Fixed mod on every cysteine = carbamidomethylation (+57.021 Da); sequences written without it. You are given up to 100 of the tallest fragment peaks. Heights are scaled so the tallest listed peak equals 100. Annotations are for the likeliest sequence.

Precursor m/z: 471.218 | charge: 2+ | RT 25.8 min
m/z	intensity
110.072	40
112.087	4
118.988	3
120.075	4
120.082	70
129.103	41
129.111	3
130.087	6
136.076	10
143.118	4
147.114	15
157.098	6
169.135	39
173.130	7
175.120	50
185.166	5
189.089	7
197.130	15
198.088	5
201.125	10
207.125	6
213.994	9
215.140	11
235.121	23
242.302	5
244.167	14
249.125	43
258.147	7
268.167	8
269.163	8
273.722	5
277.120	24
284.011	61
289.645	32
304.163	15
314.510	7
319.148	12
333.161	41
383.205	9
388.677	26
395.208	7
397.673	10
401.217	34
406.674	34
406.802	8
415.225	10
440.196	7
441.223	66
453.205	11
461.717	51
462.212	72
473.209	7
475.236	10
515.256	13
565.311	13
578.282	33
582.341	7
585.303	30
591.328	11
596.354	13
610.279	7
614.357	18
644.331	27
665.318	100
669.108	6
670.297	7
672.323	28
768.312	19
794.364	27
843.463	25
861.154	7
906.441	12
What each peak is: [(175.12, "y1 +R"), (304.16, "y2 +E"), (441.22, "y3 +H"), (578.28, "y4 +H"), (289.65, "y4^2"), (665.32, "y5 +S"), (333.16, "y5^2"), (794.36, "y6 +E"), (277.12, "b2 +FE"), (388.68, "y6-H2O^2"), (249.13, "a2"), (462.21, "parent-H2O^2"), (110.07, "Imm-H"), (112.09, "Imm-R-NH3"), (120.08, "Imm-F")]
Best candidate: FESHHER [almost certain, 99%]
Modified residues: none; Theoretical neutral mass: 940.4151 Da; Protein: Probable guanine nucleotide exchange factor MCF2L2 (MCF2L2, Q86YR7); Protein positions: 597-603; Organism: Homo sapiens; Residues the ladder does not order: none

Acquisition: Sampled organism(s): Homo sapiens. Peptides were fragmented with HCD.